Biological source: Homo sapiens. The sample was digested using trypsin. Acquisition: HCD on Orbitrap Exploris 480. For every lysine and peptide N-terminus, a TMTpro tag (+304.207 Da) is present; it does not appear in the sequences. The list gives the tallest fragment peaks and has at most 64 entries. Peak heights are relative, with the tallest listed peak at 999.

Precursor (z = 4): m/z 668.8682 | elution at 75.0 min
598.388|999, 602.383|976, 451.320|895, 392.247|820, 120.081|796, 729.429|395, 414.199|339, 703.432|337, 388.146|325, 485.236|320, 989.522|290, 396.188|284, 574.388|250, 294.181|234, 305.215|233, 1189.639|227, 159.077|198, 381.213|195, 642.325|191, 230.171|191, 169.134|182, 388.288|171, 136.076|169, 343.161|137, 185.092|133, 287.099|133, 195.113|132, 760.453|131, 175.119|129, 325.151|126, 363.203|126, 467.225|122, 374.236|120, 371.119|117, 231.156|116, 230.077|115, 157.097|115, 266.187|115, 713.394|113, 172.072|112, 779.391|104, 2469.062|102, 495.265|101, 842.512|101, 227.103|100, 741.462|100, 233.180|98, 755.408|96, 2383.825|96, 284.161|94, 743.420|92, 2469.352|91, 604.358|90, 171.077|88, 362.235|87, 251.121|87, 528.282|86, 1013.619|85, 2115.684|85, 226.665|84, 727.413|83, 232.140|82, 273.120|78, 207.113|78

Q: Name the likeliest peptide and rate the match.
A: {"SPITGNDLSPPVSFNLMFK": "near certain, 99%"}

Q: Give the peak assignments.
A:
| m/z | ion |
|---|---|
| 120.081 | imm F |
| 157.097 | int. SP-CO |
| 159.077 | int. TG |
| 172.072 | int. GN |
| 185.092 | int. SP |
| 195.113 | int. PP |
| 230.077 | int. ND |
| 273.120 | int. TGN |
| 284.161 | int. PVS |
| 287.099 | int. GND |
| 294.181 | int. PPV |
| 305.215 | tag ion |
| 343.161 | int. NDL |
| 381.213 | int. SPPV |
| 388.146 | int. TGND |
| 392.247 | b1 |
| 451.320 | y1 |
| 528.282 | int. PPVSF |
| 574.388 | a3 |
| 598.388 | y2 |
| 602.383 | b3 |
| 642.325 | int. PPVSFN |
| 703.432 | b4 |
| 729.429 | y3 |
| 760.453 | b5 |
| 842.512 | y4 |
| 989.522 | b7 |
| 1189.639 | b9 |

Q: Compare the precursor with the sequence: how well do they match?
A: The theoretical m/z is 668.8708, which gives an error of -3.9 ppm.

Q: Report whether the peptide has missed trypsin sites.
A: No missed sites.